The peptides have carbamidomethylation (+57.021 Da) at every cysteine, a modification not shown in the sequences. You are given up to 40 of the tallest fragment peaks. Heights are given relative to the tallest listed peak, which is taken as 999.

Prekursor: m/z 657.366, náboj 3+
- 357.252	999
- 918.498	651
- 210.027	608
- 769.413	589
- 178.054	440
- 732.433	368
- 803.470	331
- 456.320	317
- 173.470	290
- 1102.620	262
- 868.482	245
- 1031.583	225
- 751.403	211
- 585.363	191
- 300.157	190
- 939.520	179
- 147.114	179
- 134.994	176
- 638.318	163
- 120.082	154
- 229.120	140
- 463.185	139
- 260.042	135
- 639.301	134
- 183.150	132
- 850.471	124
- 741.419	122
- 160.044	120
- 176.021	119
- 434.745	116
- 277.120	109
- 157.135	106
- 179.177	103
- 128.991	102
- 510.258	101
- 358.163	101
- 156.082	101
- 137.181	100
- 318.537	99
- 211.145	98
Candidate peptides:
#1 QGILDEIVALDAFEVPIK | high, 99%
PTMs: none; Formula: C91H148N20O28; Bonds covered: 10 of 17; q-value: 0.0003; Species: Kuenenia stuttgartiensis; Neutral mass: 1969.076 Da
Peak assignments: 357.252 (y_3+), 918.498 (y_8+), 769.413 (b_7+), 732.433 (y_6+), 803.470 (y_7+), 456.320 (y_4+), 1102.620 (y_10+), 868.482 (b_8+), 1031.583 (y_9+), 751.403 (b_7-H2O+), 585.363 (y_5+), 300.157 (internal-ALD), 939.520 (b_9+), 147.114 (y_1+), 638.318 (b_6-H2O+), 120.082 (immonium F), 229.120 (internal-LD), 463.185 (internal-DAFE), 639.301 (b_6-NH3+), 183.150 (internal-PI-CO), 850.471 (b_8-H2O+), 741.419 (a_7+), 277.120 (internal-FE), 510.258 (b_5-NH3+), 358.163 (internal-LDE), 211.145 (internal-PI)

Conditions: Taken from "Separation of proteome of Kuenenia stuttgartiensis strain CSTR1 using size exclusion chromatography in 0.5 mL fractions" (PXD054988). Sample species: Candidatus Kuenenia stuttgartensis. French press lysis, SEC (Superdex 200, 100 mM ammonium bicarbonate), GAPDH internal standard, DTT/IAA, trypsin digestion, C18 desalting, nano-LC-MS/MS on Orbitrap Fusion, 60 min gradient. Experimental condition: run type: fraction series; strain: CSTR1; material: cell extract; extract: size exclusion fraction F3 (0.5 mL); fraction: F3. Protease for the digest: trypsin. Instrument used: Orbitrap Fusion. Fragmentation used: HCD.